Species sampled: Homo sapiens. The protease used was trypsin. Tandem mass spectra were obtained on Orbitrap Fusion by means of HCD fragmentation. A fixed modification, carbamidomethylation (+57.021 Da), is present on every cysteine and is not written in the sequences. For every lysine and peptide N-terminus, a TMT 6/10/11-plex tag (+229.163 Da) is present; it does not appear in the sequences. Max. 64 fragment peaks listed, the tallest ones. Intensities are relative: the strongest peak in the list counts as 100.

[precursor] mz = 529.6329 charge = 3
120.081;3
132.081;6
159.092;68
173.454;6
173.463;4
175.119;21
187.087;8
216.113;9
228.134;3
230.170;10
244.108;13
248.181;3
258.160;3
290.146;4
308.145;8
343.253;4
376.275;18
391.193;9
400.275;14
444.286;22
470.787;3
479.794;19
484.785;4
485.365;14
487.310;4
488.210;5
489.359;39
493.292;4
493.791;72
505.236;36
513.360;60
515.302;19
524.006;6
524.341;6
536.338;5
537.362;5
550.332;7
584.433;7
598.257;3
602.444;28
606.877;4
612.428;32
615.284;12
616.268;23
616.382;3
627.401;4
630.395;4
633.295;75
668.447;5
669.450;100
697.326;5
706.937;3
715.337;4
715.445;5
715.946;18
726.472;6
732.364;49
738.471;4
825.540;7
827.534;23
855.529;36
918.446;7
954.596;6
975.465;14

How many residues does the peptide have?
Peptide length = 12 residues.

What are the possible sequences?
* LGLVGWVQNTDR - 99%

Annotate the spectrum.
159.092 immonium W, 175.119 y(1), 216.113 int GW-CO, 228.134 int VQ, 230.170 whole tag, 244.108 int GW, 290.146 y(2), 308.145 y(5)-H2O²⁺, 343.253 b(1), 391.193 y(3), 400.275 b(2), 485.365 a(3), 488.210 y(4)-NH3, 505.236 y(4), 513.360 b(3), 584.433 a(4), 612.428 b(4), 615.284 y(5)-H2O, 616.268 y(5)-NH3, 633.295 y(5), 669.450 b(5), 715.337 y(6)-NH3, 732.364 y(6), 827.534 a(6), 855.529 b(6), 918.446 y(7), 954.596 b(7), 975.465 y(8)

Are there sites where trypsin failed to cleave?
Count: 0.

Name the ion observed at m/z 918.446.
The peak at m/z 918.446 comes from y(7), that is, the last 7 residues (WVQNTDR), charge 1+.